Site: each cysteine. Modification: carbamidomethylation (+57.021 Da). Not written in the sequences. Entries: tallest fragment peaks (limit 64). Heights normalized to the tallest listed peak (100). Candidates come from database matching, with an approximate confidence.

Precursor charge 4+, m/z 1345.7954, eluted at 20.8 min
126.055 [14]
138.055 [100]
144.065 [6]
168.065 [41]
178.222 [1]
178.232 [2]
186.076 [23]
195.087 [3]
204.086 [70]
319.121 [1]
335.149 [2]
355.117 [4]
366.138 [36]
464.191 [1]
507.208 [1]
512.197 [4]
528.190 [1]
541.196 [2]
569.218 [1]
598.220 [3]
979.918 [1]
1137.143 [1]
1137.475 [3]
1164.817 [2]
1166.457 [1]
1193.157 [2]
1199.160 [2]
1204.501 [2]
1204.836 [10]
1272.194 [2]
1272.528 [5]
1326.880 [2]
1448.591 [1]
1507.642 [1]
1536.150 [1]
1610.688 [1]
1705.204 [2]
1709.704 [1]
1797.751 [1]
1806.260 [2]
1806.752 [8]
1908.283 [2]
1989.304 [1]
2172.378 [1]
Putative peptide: GHCWGPGPTQCVN[Glycan:HexNAc5Hex5Fuc1]CSQFLRGQECVEECR [0.90]
Mods: an N-glycan of composition HexNAc5Hex5Fuc1 on N13; Chemical formula: C214H335N51O100S5; Precursor mass error: +4.2 ppm
Annotation:
126.055 [14] unknown
138.055 [100] HexNAc fragment oxonium
144.065 [6] HexNAc fragment oxonium
168.065 [41] HexNAc-2H2O oxonium
178.222 [1] unknown
178.232 [2] unknown
186.076 [23] HexNAc-H2O oxonium
195.087 [3] b2
204.086 [70] HexNAc oxonium
319.121 [1] unknown
335.149 [2] y2
355.117 [4] b3
366.138 [36] HexHexNAc oxonium
464.191 [1] y3
507.208 [1] unknown
512.197 [4] HexHexNAcFuc oxonium
528.190 [1] Hex2HexNAc oxonium
541.196 [2] b4
569.218 [1] unknown
598.220 [3] b5
979.918 [1] unknown
1137.143 [1] unknown
1137.475 [3] unknown
1164.817 [2] unknown
1166.457 [1] y9
1193.157 [2] unknown
1199.160 [2] unknown
1204.501 [2] Y1(3+)
1204.836 [10] Y1(3+) isotope
1272.194 [2] Y2(3+)
1272.528 [5] Y2(3+) isotope
1326.880 [2] unknown
1448.591 [1] unknown
1507.642 [1] unknown
1536.150 [1] unknown
1610.688 [1] unknown
1705.204 [2] unknown
1709.704 [1] unknown
1797.751 [1] unknown
1806.260 [2] Y1(2+)
1806.752 [8] Y1(2+) isotope
1908.283 [2] unknown
1989.304 [1] unknown
2172.378 [1] unknown

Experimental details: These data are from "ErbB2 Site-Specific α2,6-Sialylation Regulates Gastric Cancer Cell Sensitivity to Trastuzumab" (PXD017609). The sample was sourced from Homo sapiens. Conditions of this sample: material: ErbB2 immunoprecipitate, gel band. Protease used: trypsin. Which instrument and fragmentation? Orbitrap Fusion and HCD.